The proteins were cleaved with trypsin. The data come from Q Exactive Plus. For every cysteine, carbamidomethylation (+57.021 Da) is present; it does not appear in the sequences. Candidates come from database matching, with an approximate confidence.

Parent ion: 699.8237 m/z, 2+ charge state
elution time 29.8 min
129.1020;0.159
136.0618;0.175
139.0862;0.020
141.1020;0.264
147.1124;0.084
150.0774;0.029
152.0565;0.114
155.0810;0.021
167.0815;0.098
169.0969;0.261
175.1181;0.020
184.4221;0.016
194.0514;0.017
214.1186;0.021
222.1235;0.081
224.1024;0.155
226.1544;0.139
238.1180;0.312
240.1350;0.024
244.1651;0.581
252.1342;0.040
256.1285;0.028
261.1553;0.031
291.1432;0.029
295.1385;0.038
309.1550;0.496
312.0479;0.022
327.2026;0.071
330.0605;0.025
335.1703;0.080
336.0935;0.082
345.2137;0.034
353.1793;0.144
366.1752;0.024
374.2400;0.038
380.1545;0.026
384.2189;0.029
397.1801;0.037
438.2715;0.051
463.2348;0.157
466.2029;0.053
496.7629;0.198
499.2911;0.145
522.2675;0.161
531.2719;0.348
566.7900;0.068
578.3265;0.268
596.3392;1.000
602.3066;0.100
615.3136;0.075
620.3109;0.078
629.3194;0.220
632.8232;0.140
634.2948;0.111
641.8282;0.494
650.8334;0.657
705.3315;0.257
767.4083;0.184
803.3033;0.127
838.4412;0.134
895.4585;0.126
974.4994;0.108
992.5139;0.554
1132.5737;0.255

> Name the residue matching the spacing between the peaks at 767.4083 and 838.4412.
Delta = 71.0329; match: alanine (A) (residue mass 71.0371).

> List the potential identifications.
1. APAS[+79.9663]PGAGNPPGTPK [near certain]

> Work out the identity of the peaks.
147.11,y1
244.17,y2
345.21,y3
499.29,y5
596.34,y6
767.41,y8
838.44,y9
895.46,y10
992.51,y11
496.76,y11^2
169.10,b2
240.14,b3
803.30,b9
129.10,y1-H2O
226.15,y2-H2O
327.20,y3-H2O
384.22,y4-H2O
578.33,y6-H2O
974.50,y11-H2O
531.27,y12-H3PO4^2
1132.57,y13-H3PO4
566.79,y13-H3PO4^2
615.31,y14-H3PO4^2
222.12,b3-H2O
309.16,b4-H3PO4
463.23,b6-H3PO4
705.33,b9-H3PO4
141.10,a2
650.83,precursor-H3PO4^2
155.08,internal PG
238.12,internal PGT-H2O
252.13,internal PPG
256.13,internal PGT
336.09,internal PAS[+79.9663]
353.18,internal PPGT
366.18,internal GNPP
397.18,internal PGAGN

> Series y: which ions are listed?
y1, y2, y3, y5, y6, y8, y9, y10 and y11.

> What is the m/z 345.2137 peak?
Peak m/z 345.2137 -> y3: the last 3 residues (TPK), charge 1+.

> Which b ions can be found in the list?
b2, b3 and b9.

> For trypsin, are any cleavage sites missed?
There are none.